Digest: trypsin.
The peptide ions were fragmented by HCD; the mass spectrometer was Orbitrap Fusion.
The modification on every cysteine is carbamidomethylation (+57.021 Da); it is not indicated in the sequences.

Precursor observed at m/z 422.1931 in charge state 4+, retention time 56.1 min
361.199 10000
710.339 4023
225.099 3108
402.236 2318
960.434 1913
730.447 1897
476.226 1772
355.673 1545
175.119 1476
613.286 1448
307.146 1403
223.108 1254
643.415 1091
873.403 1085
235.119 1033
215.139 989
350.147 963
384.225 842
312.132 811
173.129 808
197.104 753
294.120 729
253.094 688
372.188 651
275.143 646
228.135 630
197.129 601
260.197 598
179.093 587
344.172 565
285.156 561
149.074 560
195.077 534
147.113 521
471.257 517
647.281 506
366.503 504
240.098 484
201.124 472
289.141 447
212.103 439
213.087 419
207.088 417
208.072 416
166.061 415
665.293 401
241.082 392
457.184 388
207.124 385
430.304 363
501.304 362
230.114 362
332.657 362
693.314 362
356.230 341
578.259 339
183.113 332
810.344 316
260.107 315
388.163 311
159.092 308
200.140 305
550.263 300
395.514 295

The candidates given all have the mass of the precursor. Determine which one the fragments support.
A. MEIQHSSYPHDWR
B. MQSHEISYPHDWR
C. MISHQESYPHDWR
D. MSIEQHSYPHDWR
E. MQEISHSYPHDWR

Option: E; peptide: MQEISHSYPHDWR.

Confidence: near certain, 99%
Fragment annotation: 361.199 is y(2); 710.339 is y(5); 225.099 is int. SH; 960.434 is y(7); 476.226 is y(3); 355.673 is y(5)(2+); 175.119 is y(1); 613.286 is y(4); 307.146 is y(4)(2+); 873.403 is y(6); 235.119 is int. PH; 350.147 is int. PHD; 312.132 is int. SHS; 173.129 is int. IS-CO; 197.104 is int. SH-CO; 294.120 is int. SHS-H2O; 253.094 is int. HD; 344.172 is y(2)-NH3; 366.503 is y(8)(3+); 201.124 is int. IS; 207.088 is int. SH-H2O; 207.124 is int. PH-CO; 693.314 is y(5)-NH3; 183.113 is int. IS-H2O; 260.107 is b(2); 388.163 is int. HSY; 159.092 is imm W; 395.514 is y(9)(3+)